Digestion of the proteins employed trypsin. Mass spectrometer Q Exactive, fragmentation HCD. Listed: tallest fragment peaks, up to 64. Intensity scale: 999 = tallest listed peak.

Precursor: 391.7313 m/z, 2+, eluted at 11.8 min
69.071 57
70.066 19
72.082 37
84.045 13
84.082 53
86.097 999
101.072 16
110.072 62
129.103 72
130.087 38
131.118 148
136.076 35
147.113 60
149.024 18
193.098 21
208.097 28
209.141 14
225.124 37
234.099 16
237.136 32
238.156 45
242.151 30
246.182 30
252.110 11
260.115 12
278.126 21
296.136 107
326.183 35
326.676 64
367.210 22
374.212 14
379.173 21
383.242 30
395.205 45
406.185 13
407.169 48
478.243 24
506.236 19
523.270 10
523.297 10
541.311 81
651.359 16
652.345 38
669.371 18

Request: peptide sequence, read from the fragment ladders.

With a charge of 2+, the precursor at m/z 391.7313 amounts to 781.448 Da as a neutral molecule.

y series, read from the C-terminus, starting from water plus a proton (19.018):
y1 147.113: +128.095 = K
y2 246.182: +99.069 = V
y3 383.242: +137.060 = H
y5 541.311: +158.069 = tentatively A + S, or G + T, order unknown
y6 669.371: +128.060 = Q
The gap from the last y ion to the whole peptide (MH+) is 113.08, which corresponds to L/I

Partial sequence: LQ{158.069}HVK. Each L may be isoleucine.

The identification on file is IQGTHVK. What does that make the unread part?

GT weighs 158.069, for the gap of 158.069.
Calculated mass 781.445 Da; observed 781.448 Da.

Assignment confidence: firm
Assigned peaks: 86.097: immonium L/I, 296.136: int(GTH), 541.311: y5, 129.103: y1-H2O, 326.676: y6-NH3^2, 110.072: immonium H, 147.113: y1, 84.082: immonium K-NH3, 395.205: int(GTHV), 652.345: y6-NH3, 130.087: y1-NH3, 72.082: immonium V, 225.124: b2-NH3, 326.183: y6-H2O^2, 237.136: int(HV), 246.182: y2, 242.151: b2, 383.242: y3, 278.126: int(GTH-H2O), 669.371: y6, 101.072: immonium Q, 651.359: y6-H2O, 209.141: int(HV-CO), 84.045: immonium Q-NH3, 523.297: y5-H2O